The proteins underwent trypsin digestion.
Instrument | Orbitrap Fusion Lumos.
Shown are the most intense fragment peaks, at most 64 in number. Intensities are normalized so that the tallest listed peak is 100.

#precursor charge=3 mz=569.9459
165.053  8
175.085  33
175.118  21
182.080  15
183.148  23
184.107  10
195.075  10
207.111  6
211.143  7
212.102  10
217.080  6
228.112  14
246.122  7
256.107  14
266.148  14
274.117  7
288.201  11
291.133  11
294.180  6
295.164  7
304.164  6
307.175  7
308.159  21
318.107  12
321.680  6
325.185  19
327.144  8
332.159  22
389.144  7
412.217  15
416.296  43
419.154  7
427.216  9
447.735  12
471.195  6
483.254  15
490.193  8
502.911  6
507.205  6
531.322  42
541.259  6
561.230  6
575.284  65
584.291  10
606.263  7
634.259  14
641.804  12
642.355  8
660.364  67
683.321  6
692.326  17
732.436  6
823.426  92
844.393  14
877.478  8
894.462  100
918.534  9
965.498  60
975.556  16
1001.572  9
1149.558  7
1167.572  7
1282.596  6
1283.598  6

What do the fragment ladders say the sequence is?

The precursor has m/z 569.9459 and charge 3+, which gives a neutral mass of 1706.816 Da.

y-ion ladder, read starting at the C-terminus, from H2O plus a proton (19.018):
y1 175.118: +156.100 = R
y2 288.201: +113.083 = L/I
y3 416.296: +128.095 = K
y4 531.322: +115.026 = D
y5 660.364: +129.042 = E
y6 823.426: +163.062 = Y
y7 894.462: +71.036 = A
y8 965.498: +71.036 = A
y? 1167.572: +202.074 = possibly A + M, or D + S
y? 1282.596: +115.024 = D
The whole peptide (MH+) lies 425.23 above the last y ion, matching a gap that this step does not resolve

b series, read from the N-terminus, starting from a proton (1.007):
b2 212.102: +211.095 = possibly N + P
b3 325.185: +113.083 = L/I
b5 541.259: +216.074 = possibly D + T, or E + S

From b 325.185, y 1282.596 and the neutral mass: 101.05 = T

Partial sequence: [gap 211.095]LTD[gap 202.074]AAYEDKLR. Read L as L or I.

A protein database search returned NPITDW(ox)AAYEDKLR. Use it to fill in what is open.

211.095 = NP (calculated 211.096)
202.074 = W(ox) (calculated 202.074)
The peptide's calculated mass is 1706.826 Da.

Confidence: 90%
Annotation: y7 = 894.462 | y6 = 823.426 | y5 = 660.364 | y9-18^2 = 575.284 | y8 = 965.498 | y3 = 416.296 | y4 = 531.322 | internal-PI-28 = 183.148 | b3-17 = 308.159 | y1 = 175.118 | b3 = 325.185 | y11^2 = 692.326 | y6^2 = 412.217 | y8^2 = 483.254 | y7^2 = 447.735 | internal-DW(ox) = 318.107 | y10^2 = 641.804 | y2 = 288.201 | b2 = 212.102 | y9^2 = 584.291 | b2-17 = 195.075 | a2 = 184.107 | internal-PITD = 427.216 | y5-18 = 642.355 | internal-TDW(ox)A = 490.193 | b3-18 = 307.175 | internal-PI = 211.143 | internal-W(ox)A = 274.117 | internal-DW(ox)A = 389.144 | internal-TDW(ox) = 419.154 | y9 = 1167.572 | internal-W(ox)A-28 = 246.122 | y9-18 = 1149.558 | y5-18^2 = 321.680 | y10 M+1 = 1283.598 | y10 = 1282.596 | internal-TD = 217.080 | y11-18^2 = 683.321 | b5 = 541.259